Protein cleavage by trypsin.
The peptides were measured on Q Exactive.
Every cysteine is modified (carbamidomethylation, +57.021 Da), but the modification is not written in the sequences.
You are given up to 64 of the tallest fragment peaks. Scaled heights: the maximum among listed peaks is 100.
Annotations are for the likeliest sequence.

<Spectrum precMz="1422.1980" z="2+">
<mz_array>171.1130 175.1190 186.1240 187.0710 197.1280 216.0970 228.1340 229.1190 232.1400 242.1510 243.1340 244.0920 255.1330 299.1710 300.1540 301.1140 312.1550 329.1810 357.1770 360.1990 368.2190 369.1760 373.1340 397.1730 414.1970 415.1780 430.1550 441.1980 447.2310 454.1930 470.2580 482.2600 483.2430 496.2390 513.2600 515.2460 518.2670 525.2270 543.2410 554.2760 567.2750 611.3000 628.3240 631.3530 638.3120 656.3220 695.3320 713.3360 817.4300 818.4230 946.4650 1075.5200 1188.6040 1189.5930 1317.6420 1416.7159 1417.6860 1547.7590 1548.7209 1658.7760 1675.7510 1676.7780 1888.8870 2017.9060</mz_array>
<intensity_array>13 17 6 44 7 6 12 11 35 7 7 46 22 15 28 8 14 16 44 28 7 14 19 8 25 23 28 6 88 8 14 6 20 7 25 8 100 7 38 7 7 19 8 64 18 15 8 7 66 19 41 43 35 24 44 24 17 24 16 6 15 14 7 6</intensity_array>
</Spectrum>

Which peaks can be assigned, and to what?
175.1190 y1, 232.1400 y2, 360.1990 y3, 447.2310 y4, 518.2670 y5, 631.3530 y6, 817.4300 y7, 946.4650 y8, 1075.5200 y9, 1188.6040 y10, 1317.6420 y11, 1416.7159 y12, 1547.7590 y13, 1888.8870 y16, 187.0710 b2, 300.1540 b3, 415.1780 b4, 543.2410 b6, 656.3220 b7, 713.3360 b8, 1658.7760 y14-NH3, 397.1730 b4-H2O, 525.2270 b6-H2O, 638.3120 b7-H2O, 695.3320 b8-H2O, 515.2460 a6, 171.1130 internal-GI, 216.0970 internal-SQ, 228.1340 internal-VQ, 229.1190 internal-ID, 242.1510 internal-AGI, 243.1340 internal-EI, 244.0920 internal-EN, 299.1710 internal-AGIG, 357.1770 internal-LEN, 414.1970 internal-GLEN

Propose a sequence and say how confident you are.
- GEIDAGIGLENVQMVELEEWLASQGR (0.99)

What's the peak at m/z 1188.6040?
Ion: y10. m/z: 1188.6040. Corresponds to the last 10 residues (LEEWLASQGR), charge 1+.

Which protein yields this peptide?
4-amino-5-hydroxymethyl-2-methylpyrimidine phosphate synthase (nmt-1, A7UXC1), residues 152 to 177.